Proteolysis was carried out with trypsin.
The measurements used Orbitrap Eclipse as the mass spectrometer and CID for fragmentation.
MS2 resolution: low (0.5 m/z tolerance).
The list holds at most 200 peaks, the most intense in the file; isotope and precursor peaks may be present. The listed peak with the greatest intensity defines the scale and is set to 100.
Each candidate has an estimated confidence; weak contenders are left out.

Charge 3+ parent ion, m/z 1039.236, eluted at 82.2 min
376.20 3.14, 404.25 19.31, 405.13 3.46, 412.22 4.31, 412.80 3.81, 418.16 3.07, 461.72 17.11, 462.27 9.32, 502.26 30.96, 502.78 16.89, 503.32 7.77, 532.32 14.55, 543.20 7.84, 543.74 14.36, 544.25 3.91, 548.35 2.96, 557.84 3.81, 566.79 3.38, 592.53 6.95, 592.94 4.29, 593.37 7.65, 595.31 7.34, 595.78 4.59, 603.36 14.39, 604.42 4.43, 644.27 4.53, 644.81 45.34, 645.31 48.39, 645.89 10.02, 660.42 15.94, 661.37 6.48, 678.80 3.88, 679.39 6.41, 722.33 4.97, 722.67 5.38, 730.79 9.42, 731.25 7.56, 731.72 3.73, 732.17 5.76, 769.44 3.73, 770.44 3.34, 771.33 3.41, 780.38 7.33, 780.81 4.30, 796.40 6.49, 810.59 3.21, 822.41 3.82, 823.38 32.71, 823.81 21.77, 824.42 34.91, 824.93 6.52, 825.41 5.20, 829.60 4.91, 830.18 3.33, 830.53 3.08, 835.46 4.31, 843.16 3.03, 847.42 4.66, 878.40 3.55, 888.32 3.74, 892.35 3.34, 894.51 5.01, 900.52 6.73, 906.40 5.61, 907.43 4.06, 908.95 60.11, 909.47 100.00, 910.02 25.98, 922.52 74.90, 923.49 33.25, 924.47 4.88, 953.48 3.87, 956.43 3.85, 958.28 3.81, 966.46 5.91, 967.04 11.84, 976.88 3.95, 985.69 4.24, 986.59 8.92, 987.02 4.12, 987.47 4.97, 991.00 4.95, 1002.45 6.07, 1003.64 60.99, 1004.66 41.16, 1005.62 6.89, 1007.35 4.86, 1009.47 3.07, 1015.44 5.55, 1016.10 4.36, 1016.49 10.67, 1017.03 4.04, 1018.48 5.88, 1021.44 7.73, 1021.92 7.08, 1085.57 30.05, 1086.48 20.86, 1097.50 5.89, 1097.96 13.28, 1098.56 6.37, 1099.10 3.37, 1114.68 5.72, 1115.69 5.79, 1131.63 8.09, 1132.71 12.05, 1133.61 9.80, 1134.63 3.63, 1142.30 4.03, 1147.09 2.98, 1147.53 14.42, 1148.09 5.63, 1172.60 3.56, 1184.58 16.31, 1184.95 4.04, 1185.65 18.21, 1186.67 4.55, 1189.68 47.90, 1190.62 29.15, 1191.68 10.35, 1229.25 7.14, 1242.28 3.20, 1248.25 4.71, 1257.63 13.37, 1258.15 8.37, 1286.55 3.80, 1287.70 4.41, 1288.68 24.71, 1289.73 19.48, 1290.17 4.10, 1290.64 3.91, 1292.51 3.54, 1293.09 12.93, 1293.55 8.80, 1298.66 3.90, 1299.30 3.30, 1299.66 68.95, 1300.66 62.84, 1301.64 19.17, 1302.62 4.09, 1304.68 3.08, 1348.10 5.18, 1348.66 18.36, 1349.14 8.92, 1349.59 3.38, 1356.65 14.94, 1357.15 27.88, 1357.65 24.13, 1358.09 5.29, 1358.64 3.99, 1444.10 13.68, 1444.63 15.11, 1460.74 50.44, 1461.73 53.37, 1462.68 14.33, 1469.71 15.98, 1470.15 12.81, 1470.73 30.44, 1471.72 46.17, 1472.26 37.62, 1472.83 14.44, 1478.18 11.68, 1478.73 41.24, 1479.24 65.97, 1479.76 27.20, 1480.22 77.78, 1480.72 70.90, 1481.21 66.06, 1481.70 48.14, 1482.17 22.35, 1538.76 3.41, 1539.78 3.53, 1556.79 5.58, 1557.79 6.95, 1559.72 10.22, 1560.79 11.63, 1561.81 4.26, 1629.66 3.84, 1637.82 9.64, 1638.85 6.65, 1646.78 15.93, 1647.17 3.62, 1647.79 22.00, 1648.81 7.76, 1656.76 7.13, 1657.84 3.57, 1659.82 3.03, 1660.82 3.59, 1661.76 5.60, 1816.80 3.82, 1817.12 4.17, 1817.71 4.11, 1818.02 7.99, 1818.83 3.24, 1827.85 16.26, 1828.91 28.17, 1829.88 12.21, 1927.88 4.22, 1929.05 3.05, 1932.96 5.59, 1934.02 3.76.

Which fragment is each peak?
404.25  b1
405.13  b1 iso1
461.72  b6++
502.26  y6++
532.32  b2
603.36  b3
604.42  b3 iso1
644.81  y16+++ or y9++
660.42  b4
661.37  b4 iso1
780.38  y12++
823.38  b5
824.42  y13++
835.46  y4
909.47  y15++
922.52  b6
923.49  b6 iso1
966.46  y16++
986.59  y6-NH3
1003.64  y6
1004.66  y6 iso1
1016.49  y17++
1085.57  b7
1086.48  b7 iso1
1097.96  y18++
1114.68  y7-H2O
1132.71  y7
1133.61  y7 iso1
1147.53  y19++
1172.60  y8-NH3
1184.58  b8
1189.68  y8
1190.62  y8 iso1
1257.63  y21++
1288.68  y9
1289.73  y9 iso1
1293.09  y22++
1299.66  b9
1300.66  b9 iso1
1357.15  y23++
1460.74  y11
1461.73  y11 iso1
1469.71  b11
1471.72  b23++
1556.79  b12
1559.72  y12
1560.79  y12 iso1
1637.82  b13-H2O
1646.78  y13
1827.85  b15

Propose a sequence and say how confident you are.
[TMTpro]-VQAGYVYVDGLSVGDVGEPALK[TMTpro]DR
Posterior probability: 99%
Runners-up: none close

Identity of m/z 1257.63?
The ion y21++ gives the peak at m/z 1257.63; it corresponds to the last 21 residues (GYVYVDGLSVGDVGEPALKDR), charge 2+.

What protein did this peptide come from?
Ribonuclease J (rnj, A0A291QGQ4), residues 444 to 467.